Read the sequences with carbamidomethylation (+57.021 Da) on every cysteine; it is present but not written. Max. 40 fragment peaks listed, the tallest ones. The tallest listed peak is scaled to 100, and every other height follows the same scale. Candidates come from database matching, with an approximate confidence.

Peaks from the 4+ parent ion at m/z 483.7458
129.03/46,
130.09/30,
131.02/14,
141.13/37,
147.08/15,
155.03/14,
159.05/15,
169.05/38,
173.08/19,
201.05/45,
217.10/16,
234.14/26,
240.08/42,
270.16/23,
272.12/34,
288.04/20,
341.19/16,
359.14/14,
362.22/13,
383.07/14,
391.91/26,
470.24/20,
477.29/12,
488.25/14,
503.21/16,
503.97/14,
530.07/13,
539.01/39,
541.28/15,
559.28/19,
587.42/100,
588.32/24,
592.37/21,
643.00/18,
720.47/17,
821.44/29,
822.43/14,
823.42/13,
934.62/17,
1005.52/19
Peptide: ASEAEAAEPAALTKDDKSK
Confidence in the match: confident, 99%
Modified residues: none; Formula: C80H134N22O33; Calculated monoisotopic mass: 1930.9484 Da; Error: +3.0 ppm; Explained intensity: 64%
Assignments:
m/z 129.03: y1-H2O
m/z 141.13: b2-H2O
m/z 147.08: y1
m/z 159.05: b2
m/z 217.10: y2-NH3
m/z 234.14: y2
m/z 270.16: b3-H2O
m/z 288.04: b3
m/z 341.19: b4-H2O
m/z 359.14: b4
m/z 362.22: y3
m/z 470.24: b5-H2O
m/z 477.29: y4
m/z 488.25: b5
m/z 503.21: y9(2+)
m/z 539.01: y10(2+)
m/z 541.28: b6-H2O
m/z 559.28: b6
m/z 587.42: y11(2+)
m/z 592.37: y5
m/z 643.00: y12-H2O(2+)
m/z 720.47: y6
m/z 821.44: y7
m/z 822.43: y7 isotope
m/z 934.62: y8
m/z 1005.52: y9

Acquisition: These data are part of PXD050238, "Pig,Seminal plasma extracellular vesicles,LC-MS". The sample was sourced from Sus scrofa domesticus. Proteomics of seminal plasma extracellular vesicles from boars with extremely high or low sperm motility, to find protein biomarkers related to sperm motility. Twelve boars were studied, six per motility group. Recorded for this sample: strain: Yorkshire; material: seminal plasma extracellular vesicles; extract: ultracentrifugation-isolated vesicles, urea lysis, FASP trypsin digest. Enzymatic digestion was performed using trypsin. The instrument was Orbitrap Fusion, and the fragmentation method was HCD. Fragment m/z values are accurate only to about 0.5.